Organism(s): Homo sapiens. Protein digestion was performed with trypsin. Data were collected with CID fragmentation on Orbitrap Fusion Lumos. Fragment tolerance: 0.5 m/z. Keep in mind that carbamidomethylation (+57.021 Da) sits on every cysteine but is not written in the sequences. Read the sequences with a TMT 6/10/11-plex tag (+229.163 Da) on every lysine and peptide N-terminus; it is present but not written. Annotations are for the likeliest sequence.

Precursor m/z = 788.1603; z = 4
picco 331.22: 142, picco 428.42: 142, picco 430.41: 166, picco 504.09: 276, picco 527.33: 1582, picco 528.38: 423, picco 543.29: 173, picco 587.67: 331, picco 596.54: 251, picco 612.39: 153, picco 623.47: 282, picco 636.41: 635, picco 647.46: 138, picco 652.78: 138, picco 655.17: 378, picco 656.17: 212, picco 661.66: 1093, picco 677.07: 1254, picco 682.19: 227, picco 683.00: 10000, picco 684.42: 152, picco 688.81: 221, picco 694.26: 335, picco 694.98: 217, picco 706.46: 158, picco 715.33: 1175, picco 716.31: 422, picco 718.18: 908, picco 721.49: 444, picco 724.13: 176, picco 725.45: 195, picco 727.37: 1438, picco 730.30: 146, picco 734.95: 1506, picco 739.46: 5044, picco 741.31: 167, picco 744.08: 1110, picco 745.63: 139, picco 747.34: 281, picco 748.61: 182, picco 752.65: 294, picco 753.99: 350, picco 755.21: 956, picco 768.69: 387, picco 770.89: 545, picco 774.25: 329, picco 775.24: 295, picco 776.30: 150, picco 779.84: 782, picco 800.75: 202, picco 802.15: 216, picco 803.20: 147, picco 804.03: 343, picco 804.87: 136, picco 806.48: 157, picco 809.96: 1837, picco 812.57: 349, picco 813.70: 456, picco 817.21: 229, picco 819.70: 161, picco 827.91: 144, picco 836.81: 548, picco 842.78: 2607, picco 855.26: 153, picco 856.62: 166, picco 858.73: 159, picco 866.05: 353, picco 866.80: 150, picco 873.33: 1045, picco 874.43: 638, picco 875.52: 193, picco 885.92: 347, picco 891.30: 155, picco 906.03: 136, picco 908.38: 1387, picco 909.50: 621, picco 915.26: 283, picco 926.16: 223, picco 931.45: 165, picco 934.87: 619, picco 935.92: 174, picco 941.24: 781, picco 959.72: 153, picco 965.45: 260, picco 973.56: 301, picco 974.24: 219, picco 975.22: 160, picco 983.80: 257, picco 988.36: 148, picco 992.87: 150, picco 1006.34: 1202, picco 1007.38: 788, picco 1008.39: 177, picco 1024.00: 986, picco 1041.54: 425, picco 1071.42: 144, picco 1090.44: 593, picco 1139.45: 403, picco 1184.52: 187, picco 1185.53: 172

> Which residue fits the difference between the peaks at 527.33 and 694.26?
A difference of 166.93 is observed; it matches serine (S) with phosphorylation, residue mass 167.00.

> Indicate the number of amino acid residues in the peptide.
The peptide has 25 residues.

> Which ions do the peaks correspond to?
527.33 y5, 528.38 y5 iso1, 661.66 b11++, 683.00 b16-H3PO4+++, 694.26 y6, 715.33 b5, 716.31 b5 iso1, 718.18 b12++, 727.37 y17+++ or y18-H3PO4+++, 744.08 b18-H3PO4+++, 866.05 y14-H3PO4++, 873.33 b7, 874.43 b7 iso1, 908.38 y9-H3PO4, 1006.34 y9, 1007.38 y9 iso1, 1024.00 b16-H3PO4++, 1041.54 y17-H3PO4++

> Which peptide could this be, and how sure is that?
SLLGDSAPTLHLNKGT(+79.97)PSQS(+79.97)PVVGR
ID confidence: high
Other possibilities: SLLGDSAPTLHLNKGT(+79.97)PS(+79.97)QSPVVGR (very low)

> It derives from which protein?
Arf-GAP domain and FG repeat-containing protein 1 (AGFG1, P52594), residues 162 to 186.